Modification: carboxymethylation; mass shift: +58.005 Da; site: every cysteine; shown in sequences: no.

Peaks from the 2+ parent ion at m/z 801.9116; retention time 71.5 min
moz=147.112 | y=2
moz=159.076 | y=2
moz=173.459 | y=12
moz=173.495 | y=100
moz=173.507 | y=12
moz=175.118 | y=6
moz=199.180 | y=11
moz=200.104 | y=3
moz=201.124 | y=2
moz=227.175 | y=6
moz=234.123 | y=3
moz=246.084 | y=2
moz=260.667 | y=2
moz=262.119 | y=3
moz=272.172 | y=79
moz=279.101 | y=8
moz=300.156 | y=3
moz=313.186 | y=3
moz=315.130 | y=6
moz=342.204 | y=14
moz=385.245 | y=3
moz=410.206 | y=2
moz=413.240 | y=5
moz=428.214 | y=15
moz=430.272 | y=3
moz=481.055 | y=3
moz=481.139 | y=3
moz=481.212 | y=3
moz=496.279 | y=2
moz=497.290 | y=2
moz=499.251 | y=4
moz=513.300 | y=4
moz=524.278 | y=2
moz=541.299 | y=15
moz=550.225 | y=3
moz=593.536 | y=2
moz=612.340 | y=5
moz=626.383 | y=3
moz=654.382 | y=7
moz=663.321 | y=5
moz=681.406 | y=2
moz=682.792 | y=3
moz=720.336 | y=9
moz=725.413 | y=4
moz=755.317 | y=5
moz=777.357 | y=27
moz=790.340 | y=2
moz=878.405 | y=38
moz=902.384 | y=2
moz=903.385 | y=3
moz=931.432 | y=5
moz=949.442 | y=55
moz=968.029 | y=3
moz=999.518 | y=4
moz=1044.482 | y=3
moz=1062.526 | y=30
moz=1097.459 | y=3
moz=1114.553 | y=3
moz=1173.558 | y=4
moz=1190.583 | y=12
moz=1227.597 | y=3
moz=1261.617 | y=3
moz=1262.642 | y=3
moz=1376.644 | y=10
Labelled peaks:
- y1, 175.118
- y2, 272.172
- y4, 550.225
- y5, 663.321
- y6, 720.336
- y7, 777.357
- y8, 878.405
- y9, 949.442
- y10, 1062.526
- y11, 1190.583
- y12, 1261.617
- y13, 1376.644
- b2, 227.175
- b3, 342.204
- b4, 413.240
- b5, 541.299
- b6, 654.382
- b7, 725.413
- y9-H2O, 931.432
- y11-NH3, 1173.558
- b5-NH3, 524.278
- a2, 199.180
- a4, 385.245
- a5, 513.300
- int. TG, 159.076
- int. AQ, 200.104
- int. LDA, 300.156
- int. AQL, 313.186
- int. DAQ, 315.130
- int. LDAQ, 428.214
Sequence: LLDAQLATGGIM[Dioxidation]DPR
Probability correct: 90%
Other contenders: none found
Theoretical neutral mass: 1601.8083 Da
Precursor mass error: +0.2 ppm
Matched intensity: 64%
Bond coverage: 12 of 14

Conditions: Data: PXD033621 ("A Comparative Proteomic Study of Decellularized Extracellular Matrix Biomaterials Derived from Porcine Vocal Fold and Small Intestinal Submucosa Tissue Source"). Source organism: Sus scrofa. The sample: material: small intestinal submucosa; treatment: decellularized (commercial). Peptides were produced with trypsin as the protease. Acquisition was done on Orbitrap Fusion.